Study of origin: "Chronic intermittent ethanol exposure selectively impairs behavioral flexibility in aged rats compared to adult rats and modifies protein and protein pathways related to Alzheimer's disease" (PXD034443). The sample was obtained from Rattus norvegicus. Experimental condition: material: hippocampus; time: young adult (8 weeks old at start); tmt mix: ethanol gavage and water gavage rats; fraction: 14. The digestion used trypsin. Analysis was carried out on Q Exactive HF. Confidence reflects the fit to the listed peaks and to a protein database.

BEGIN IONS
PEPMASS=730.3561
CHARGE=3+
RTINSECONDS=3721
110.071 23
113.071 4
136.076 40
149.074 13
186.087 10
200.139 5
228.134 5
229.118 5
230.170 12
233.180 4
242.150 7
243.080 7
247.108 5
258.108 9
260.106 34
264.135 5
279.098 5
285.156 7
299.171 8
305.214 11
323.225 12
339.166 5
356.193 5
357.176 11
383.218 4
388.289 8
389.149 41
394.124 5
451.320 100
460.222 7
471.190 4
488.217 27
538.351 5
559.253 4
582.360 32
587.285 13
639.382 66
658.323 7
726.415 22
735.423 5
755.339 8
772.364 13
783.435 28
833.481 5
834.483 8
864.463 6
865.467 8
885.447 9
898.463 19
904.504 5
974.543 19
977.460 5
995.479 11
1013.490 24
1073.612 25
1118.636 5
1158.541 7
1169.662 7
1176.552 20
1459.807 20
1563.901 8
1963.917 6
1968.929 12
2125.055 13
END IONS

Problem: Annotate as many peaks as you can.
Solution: 451.32 [y1 +K(tmtpro)] | 582.36 [y2 +M] | 639.38 [y3 +G] | 726.42 [y4 +S] | 783.44 [y5 +G] | 898.46 [y6 +D] | 260.11 [b2 +MQ] | 389.15 [b3 +E] | 488.22 [b4 +V] | 587.29 [b5 +V] | 658.32 [b6 +A] | 772.36 [b7 +N] | 885.45 [b8 +L] | 383.22 [y5-H2O^2] | 243.08 [b2-NH3] | 471.19 [b4-NH3] | 755.34 [b7-NH3] | 460.22 [a4] | 186.09 [AN internal] | 200.14 [NL-CO internal] | 228.13 [NL internal] | 229.12 [EV internal] | 242.15 [LQ internal] | 258.11 [QE internal] | 279.10 [YD internal] | 285.16 [VAN internal] | 299.17 [ANL internal] | 339.17 [QEV-H2O internal] | 356.19 [NLQ internal] | 357.18 [QEV internal] | 394.12 [YDD internal] | 136.08 [imm Y] | 305.21 [intact tag]

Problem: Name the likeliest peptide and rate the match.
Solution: MQEVVANLQYDDGSGMK(tmtpro) (very strong)

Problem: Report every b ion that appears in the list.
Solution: b2, b3, b4, b5, b6, b7 and b8.

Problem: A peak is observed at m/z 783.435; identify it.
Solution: Peak at m/z 783.435, assigned y5: the last 5 residues (GSGMK), charge 1+.